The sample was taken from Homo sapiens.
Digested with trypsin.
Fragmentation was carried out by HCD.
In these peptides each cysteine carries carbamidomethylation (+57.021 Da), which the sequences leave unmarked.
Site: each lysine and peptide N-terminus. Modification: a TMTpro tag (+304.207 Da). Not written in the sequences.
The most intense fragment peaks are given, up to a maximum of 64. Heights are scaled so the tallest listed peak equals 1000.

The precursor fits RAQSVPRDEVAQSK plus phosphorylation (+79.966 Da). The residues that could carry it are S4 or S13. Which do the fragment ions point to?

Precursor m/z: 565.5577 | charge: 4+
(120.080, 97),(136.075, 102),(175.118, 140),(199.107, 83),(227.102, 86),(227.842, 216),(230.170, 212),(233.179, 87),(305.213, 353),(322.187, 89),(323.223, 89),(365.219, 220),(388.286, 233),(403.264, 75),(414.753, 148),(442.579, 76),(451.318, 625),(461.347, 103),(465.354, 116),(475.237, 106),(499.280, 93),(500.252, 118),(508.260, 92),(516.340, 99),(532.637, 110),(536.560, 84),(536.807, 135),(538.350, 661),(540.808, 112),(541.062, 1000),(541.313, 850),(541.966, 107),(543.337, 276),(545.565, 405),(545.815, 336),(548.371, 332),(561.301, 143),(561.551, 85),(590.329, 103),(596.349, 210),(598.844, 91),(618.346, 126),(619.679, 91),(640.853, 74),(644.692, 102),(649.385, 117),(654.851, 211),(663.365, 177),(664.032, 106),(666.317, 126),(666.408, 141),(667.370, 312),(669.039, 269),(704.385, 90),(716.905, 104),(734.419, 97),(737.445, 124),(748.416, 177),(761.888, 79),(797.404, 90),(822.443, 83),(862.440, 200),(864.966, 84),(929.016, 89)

Assigned site S4: RAQS[Phospho]VPRDEVAQSK. A fit to y2 at 538.350, y3 at 666.408 and y9^2 at 667.370 is obtained with S4 and not with S13.

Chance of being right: 0.99
Annotation: 541.062 is precursor-H3PO4^4 | 541.313 is precursor-H3PO4^4 13C | 538.350 is y2 | 451.318 is y1 | 305.213 is cleaved tag | 667.370 is y9^2 | 365.219 is b4-H3PO4^2 | 748.416 is b11-H3PO4^2 | 663.365 is b9-H3PO4^2 | 414.753 is b5-H3PO4^2 | 561.301 is precursor-NH3^4 | 666.408 is y3 | 737.445 is y4 | 649.385 is y3-NH3 | 475.237 is b9^3 | 716.905 is y10^2 | 508.260 is b10^3 | 598.844 is b8-H3PO4^2 | 797.404 is b11^2 | 561.551 is precursor-NH3^4 13C | 761.888 is b10^2